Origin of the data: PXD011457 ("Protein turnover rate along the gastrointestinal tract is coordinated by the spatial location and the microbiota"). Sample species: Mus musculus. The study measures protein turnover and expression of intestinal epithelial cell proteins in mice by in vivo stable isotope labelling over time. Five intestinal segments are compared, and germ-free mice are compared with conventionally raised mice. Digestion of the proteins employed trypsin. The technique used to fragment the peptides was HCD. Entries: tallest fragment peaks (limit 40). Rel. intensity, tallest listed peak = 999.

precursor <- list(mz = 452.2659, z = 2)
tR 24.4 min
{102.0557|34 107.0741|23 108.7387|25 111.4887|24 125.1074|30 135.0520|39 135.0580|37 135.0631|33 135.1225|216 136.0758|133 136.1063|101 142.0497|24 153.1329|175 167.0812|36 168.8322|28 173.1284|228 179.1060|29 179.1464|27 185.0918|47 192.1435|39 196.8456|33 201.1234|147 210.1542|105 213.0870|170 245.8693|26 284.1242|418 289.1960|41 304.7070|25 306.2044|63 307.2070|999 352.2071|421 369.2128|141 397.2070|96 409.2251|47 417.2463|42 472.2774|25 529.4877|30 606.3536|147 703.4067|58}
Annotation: 153.13 y1 +K[Label:13C(6)], 210.15 y2 +G, 307.21 y3 +P, 606.35 y6 +DAI, 703.41 y7 +P, 352.21 y7++, 201.12 b2 +LS, 135.12 y1-H2O, 136.11 y1-NH3, 192.14 y2-H2O, 289.20 y3-H2O, 173.13 a2, 167.08 int(SP-H2O), 185.09 int(SP), 213.09 int(PD), 284.12 int(PDA), 397.21 int(PDAI)
Likeliest peptide: LSPDAIPGK[Label:13C(6)]
Certainty: almost certain, 99%
Mods: a heavy SILAC label on K9
Error: +0.4 ppm
Backbone bonds with an ion: 5 of 8
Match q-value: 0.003
Source protein: Fatty acid synthase (Fasn, P19096)
Species: Mus musculus